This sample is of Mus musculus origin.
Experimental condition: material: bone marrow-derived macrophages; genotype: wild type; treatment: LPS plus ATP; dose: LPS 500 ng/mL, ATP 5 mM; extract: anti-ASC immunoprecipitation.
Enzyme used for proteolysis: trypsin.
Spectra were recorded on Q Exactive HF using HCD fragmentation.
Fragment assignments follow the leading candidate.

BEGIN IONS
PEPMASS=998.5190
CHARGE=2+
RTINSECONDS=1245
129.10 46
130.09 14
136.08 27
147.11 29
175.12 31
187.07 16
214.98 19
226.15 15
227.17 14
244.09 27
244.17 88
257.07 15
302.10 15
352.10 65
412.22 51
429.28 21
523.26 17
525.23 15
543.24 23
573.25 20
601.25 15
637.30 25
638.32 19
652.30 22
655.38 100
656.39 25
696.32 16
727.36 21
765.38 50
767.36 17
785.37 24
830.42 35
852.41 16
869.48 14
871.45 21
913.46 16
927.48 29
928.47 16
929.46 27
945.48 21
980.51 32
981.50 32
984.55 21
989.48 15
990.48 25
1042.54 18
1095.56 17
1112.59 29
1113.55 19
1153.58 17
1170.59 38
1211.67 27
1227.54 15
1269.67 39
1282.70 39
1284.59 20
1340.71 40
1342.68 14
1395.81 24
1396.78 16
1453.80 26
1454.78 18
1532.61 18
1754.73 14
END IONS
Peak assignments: no ion series assigned
Candidate sequences: none found
Observed mass: 1995.023 Da